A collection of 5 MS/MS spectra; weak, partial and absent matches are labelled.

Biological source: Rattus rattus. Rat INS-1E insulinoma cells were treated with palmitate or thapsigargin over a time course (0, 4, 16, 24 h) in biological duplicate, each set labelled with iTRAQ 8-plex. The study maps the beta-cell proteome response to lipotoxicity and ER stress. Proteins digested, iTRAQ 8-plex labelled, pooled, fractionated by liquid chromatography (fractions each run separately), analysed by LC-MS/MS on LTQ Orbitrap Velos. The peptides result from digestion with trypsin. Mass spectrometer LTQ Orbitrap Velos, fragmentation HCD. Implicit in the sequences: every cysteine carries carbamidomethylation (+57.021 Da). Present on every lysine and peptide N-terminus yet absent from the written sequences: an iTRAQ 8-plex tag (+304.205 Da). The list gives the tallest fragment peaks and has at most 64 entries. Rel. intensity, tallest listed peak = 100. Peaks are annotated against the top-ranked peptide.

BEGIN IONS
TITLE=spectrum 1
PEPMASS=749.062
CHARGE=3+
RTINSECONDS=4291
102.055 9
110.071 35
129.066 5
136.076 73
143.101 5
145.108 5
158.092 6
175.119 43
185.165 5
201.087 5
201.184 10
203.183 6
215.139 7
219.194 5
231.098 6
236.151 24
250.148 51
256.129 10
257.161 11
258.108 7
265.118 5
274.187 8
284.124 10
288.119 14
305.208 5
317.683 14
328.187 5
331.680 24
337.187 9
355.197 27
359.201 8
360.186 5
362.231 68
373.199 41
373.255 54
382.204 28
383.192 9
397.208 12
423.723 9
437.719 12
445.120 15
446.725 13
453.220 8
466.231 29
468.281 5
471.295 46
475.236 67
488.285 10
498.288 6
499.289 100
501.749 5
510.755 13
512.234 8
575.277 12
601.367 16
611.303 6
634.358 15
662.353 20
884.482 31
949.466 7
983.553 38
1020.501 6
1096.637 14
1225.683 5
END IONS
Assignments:
E immonium 102.055
H immonium 110.071
int. GA 129.066
Y immonium 136.076
y1-NH3 158.092
y1 175.119
int. AE 201.087
int. TE 231.098
b2 2+ 250.148
y2-NH3 257.161
int. EGA 258.108
int. YT 265.118
y2 274.187
int. VD[Dehydrated]S 284.124
int. TEG 288.119
whole tag 305.208
int. VLD 328.187
b3 2+ 331.680
b1 362.231
b4-H2O 2+ 373.199
y3 373.255
b4 2+ 382.204
int. VD[Dehydrated]SV 383.192
int. LVD[Dehydrated]S 397.208
b5-H2O 2+ 437.719
b5 2+ 446.725
b6-H2O 2+ 466.231
a2 471.295
b6 2+ 475.236
y4 488.285
b2 499.289
b7-H2O 2+ 501.749
b7 2+ 510.755
b8 2+ 575.277
y5 601.367
a3 634.358
b3 662.353
y8 884.482
b6 949.466
y9 983.553
b7 1020.501
y10 1096.637
y11 1225.683
Best match: GHYTEGAELVD[Dehydrated]SVLDVVR
Probability correct: 55%
Alternative assignments: GHYTEGAELVDS[Dehydrated]VLDVVR [35%]
The doubt is over which residue is modified.

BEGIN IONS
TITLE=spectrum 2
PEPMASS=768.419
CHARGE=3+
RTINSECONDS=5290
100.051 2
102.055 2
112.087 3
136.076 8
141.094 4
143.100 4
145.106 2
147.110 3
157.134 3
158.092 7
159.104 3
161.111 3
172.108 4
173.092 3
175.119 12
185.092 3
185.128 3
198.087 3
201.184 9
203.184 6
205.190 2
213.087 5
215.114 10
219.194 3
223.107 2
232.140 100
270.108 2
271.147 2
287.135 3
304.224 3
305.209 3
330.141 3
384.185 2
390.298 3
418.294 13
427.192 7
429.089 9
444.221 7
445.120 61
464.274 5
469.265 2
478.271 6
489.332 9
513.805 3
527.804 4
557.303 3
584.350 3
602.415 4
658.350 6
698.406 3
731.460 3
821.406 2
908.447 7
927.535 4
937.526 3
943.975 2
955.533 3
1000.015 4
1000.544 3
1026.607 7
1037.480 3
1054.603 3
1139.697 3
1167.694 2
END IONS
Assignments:
E immonium 102.055
R-NH3 immonium 112.087
Y immonium 136.076
int. AL-CO 157.134
y1-NH3 158.092
y1 175.119
int. PD-CO 185.092
int. AL 185.128
int. PD 213.087
y2-NH3 215.114
y2 232.140
int. PDG 270.108
whole tag 305.209
y3-NH3 330.141
a1 390.298
b1 418.294
y4-NH3 427.192
y4 444.221
b2 489.332
y5 557.303
b3 602.415
y6 658.350
y7 821.406
y8 908.447
a6 927.535
b6-H2O 937.526
b6 955.533
a7 1026.607
y9 1037.480
b7 1054.603
a8 1139.697
b8 1167.694
Best match: LALETTVLVESYTLPDGR and a sodium ion in place of a proton (+21.982 Da), position not fixed by the fragments
Probability correct: 90%
Alternative assignments: none

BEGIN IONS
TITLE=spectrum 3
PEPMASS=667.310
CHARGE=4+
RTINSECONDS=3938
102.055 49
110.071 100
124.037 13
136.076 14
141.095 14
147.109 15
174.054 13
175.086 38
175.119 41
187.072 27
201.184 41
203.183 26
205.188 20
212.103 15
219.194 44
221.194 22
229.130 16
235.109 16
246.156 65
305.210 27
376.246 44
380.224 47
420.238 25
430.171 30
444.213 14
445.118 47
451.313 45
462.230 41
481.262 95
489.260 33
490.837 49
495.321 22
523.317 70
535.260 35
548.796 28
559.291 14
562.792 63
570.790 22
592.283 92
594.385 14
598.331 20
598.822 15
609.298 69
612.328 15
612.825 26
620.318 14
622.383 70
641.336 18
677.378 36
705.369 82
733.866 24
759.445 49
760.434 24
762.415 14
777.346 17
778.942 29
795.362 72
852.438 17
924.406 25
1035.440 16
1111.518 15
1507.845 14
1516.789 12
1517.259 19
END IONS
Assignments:
E immonium 102.055
H immonium 110.071
Y immonium 136.076
y1 175.119
int. GE 187.072
y2-NH3 229.130
int. FS 235.109
y2 246.156
whole tag 305.210
b1 376.246
b4 2+ 380.224
y4-H2O 444.213
y4 462.230
b5 2+ 481.262
a2 495.321
b2 523.317
b6 2+ 562.792
a3 594.385
y5 609.298
b7 2+ 612.328
b3 622.383
b9 2+ 705.369
b10 2+ 733.866
b4 759.445
y7-H2O 777.346
y7 795.362
y8 924.406
y9-H2O 1035.440
Best match: AFVHW[Oxidation]YVGEGM[Oxidation]EEGEFSEAR
Probability correct: 90%
Alternative assignments: none

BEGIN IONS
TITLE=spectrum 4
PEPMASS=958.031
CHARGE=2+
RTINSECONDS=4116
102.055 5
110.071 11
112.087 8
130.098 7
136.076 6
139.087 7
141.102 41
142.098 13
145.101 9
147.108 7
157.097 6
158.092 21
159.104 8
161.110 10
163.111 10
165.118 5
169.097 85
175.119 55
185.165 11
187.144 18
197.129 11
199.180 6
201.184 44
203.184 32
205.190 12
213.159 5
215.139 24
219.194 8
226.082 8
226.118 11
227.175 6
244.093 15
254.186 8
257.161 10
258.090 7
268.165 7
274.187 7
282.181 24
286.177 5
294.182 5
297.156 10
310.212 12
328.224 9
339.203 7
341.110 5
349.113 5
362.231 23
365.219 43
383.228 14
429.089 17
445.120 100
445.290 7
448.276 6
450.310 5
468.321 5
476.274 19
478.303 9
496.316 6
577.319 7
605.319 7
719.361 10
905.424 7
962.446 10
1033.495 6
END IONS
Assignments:
E immonium 102.055
R-NH3 immonium 112.087
y1-NH3 158.092
y1 175.119
int. GAP 226.118
int. AN[Deamidated]G 244.093
y2-NH3 257.161
int. AIT-H2O 268.165
y2 274.187
int. PAI 282.181
int. AIT 286.177
int. GAPA 297.156
int. ITL-H2O 310.212
int. ITL 328.224
b1 362.231
int. PAIT 383.228
b2 476.274
int. PAITL 496.316
a3 577.319
b3 605.319
b4 719.361
b6 905.424
b7 962.446
Best match: GNENAN[Deamidated]GAPAITLLVR
Probability correct: 80%
Alternative assignments: none

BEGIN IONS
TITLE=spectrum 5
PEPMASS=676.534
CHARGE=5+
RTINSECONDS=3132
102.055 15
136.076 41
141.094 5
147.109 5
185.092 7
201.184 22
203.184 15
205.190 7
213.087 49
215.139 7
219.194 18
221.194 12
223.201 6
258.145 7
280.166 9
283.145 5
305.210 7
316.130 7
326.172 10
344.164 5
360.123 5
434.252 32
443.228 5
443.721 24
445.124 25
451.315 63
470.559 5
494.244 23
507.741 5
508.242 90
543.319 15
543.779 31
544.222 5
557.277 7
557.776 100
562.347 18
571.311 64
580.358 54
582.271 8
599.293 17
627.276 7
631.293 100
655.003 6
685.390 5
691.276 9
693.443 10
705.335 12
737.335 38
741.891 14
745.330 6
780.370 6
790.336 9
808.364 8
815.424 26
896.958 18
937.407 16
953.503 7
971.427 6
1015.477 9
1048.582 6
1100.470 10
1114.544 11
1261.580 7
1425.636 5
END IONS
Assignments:
E immonium 102.055
Y immonium 136.076
int. PD-CO 185.092
int. PD 213.087
whole tag 305.210
int. PW[Dioxidation] 316.130
int. PDL 326.172
int. VM[Oxidation]P 344.164
int. M[Oxidation]PD 360.123
b1 434.252
b4 2+ 443.721
y1 451.315
b5 2+ 508.242
a2 543.319
b6 2+ 557.776
y2-H2O 562.347
b2 571.311
y2 580.358
int. FYRD 582.271
b7 2+ 631.293
int. PW[Dioxidation]EVM[Oxidation] 691.276
y3 693.443
b9 2+ 737.335
y9 2+ 741.891
y10 2+ 815.424
y11 2+ 896.958
y12 2+ 953.503
b5 1015.477
y6 1048.582
b6 1114.544
b7 1261.580
Best match: EHPW[Dioxidation]EVM[Oxidation]PDLYFYRDPEEIEK
Probability correct: 85%
Alternative assignments: none